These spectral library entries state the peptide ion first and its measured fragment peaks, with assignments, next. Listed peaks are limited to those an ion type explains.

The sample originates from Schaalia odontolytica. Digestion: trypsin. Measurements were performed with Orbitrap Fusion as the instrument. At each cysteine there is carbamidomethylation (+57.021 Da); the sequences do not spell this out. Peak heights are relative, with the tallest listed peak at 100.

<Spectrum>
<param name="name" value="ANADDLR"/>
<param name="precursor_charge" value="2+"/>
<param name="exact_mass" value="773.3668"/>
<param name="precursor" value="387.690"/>
<mass>158.09 169.06 175.12 186.09 240.10 271.18 288.20 302.10 403.23 518.26 589.29 686.31 703.34</mass>
<rel>13 14 35 18 4 6 100 4 41 26 72 43 10</rel>
<ann>"a2" "b2-NH3" "y1" "b2" "b3-NH3" "y2-NH3" "y2" "internal ADD" "y3" "y4" "y5" "y6-NH3" "y6"</ann>
</Spectrum>
Reliability: 99%

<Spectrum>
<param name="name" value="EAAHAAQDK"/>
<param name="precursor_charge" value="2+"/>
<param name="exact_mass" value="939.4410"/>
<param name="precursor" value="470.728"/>
<mass>129.10 130.09 147.11 173.09 201.09 209.10 262.14 373.17 390.20 391.17 409.18 461.23 462.22 480.22 532.27 533.25 551.26 661.30 669.33 679.31 740.37 776.33 794.34 811.41 940.45</mass>
<rel>20 11 17 13 12 13 18 7 6 24 11 28 14 14 62 28 9 9 100 6 59 22 14 25 30</rel>
<ann>"y1-H2O" "y1-NH3" "y1" "a2" "b2" "internal AH" "y2" "y3-NH3" "y3" "b4-H2O" "b4" "y4" "prec-NH3(2+)" "b5" "y5" "b6-H2O" "b6" "b7-H2O" "y6" "b7" "y7" "b8-H2O" "b8" "y8" "prec"</ann>
</Spectrum>
Reliability: 99%